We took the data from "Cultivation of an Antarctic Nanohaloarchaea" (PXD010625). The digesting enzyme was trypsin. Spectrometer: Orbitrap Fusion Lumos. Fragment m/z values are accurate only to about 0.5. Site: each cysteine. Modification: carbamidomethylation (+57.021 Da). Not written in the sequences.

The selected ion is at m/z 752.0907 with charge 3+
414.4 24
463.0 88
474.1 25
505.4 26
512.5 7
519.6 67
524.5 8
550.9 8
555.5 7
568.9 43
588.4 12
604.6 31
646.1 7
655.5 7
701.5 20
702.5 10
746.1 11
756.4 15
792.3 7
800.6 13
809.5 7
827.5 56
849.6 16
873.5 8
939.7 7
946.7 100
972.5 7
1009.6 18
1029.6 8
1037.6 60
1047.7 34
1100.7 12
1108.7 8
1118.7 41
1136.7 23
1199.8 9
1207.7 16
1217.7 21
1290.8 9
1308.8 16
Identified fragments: 702.5 is y6, 849.6 is y7, 946.7 is y8, 474.1 is y8(2+), 1217.7 is y11, 756.4 is b6, 414.4 is b7(2+), 463.0 is b8(2+), 1037.6 is b9, 519.6 is b9(2+), 1308.8 is b12, 1199.8 is y11-18, 809.5 is b7-18, 1290.8 is b12-18, 646.1 is b12-18(2+), 939.7 is b17-18(2+), 1009.6 is a9, 827.5 is b7 or b15(2+), 746.1 is p-18(3+)
Rank 1: LAHRYDAPIIASPFTLELVK
Conf.: very likely
Formula: C106H168N26O28
Monoisotopic mass: 2253.2521 Da
Precursor error: -0.8 ppm
Explained intensity: 62%
Bond coverage: 7 of 19
Observed mass: 2253.250 Da
Order not fixed by the main ion series: L1-D6, I10-S12, T15-K20